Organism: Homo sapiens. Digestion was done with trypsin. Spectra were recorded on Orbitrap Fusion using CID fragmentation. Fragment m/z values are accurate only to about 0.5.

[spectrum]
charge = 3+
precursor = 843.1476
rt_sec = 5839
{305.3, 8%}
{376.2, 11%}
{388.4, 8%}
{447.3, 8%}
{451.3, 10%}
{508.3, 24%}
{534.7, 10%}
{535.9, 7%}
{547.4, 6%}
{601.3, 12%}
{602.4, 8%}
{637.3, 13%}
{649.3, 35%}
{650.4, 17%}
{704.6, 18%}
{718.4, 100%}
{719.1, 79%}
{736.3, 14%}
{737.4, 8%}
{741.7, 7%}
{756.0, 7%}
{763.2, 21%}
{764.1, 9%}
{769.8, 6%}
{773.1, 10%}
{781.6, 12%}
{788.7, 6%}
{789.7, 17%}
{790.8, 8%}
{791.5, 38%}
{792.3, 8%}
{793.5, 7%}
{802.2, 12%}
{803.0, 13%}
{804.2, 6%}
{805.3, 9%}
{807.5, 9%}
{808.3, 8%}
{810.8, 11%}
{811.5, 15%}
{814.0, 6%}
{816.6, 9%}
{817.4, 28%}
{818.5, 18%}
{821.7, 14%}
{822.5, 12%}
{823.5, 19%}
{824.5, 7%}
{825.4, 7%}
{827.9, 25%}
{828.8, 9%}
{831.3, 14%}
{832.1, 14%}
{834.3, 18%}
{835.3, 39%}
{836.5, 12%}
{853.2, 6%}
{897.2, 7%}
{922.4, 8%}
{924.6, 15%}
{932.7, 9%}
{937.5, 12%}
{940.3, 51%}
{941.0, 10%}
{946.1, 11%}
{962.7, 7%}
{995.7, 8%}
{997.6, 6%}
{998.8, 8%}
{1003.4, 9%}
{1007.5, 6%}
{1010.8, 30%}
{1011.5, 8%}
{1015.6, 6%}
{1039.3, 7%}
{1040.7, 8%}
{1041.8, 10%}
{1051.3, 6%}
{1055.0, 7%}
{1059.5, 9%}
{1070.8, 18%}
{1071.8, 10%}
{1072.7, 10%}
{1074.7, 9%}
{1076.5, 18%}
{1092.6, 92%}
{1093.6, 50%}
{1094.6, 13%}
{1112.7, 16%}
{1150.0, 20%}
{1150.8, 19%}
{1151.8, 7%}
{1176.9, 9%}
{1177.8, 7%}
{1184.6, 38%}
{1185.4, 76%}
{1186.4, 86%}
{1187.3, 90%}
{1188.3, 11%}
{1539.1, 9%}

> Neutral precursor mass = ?
(m/z − 1.00728) × 3 = 2526.421 Da.

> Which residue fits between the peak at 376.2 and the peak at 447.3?
They sit 71.1 apart, and that matches alanine (A) (residue mass 71.0).

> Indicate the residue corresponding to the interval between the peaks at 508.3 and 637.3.
For a gap of 129.0, the match is glutamate (E), with residue mass 129.0.

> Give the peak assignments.
376.2: b1+ | 447.3: b2+ | 451.3: y1+ | 508.3: y2+ | 637.3: y3+ | 649.3: b4+ | 650.4: b4+ 13C | 718.4: b9++ | 736.3: b5+ | 737.4: b5+ 13C | 763.2: y8++ | 807.5: a6+ | 817.4: b6-H2O+ | 818.5: b6-H2O+ 13C | 823.5: y4+ | 824.5: y4+ 13C | 835.3: b6+ | 836.5: b6+ 13C | 853.2: b12++ | 924.6: y5+ | 940.3: y12++ | 946.1: b13++ | 995.7: y6+ | 997.6: y13++ | 1010.8: b14++ | 1039.3: b15++ | 1076.5: y15++ | 1092.6: y7+ | 1093.6: y7+ 13C

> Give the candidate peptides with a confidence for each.
(tmtpro)-AASDSVPAK(tmtpro)PATWEGK(tmtpro) (firm)

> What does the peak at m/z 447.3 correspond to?
m/z 447.3 is identified as b2+, representing the first 2 residues (AA), charge 1+.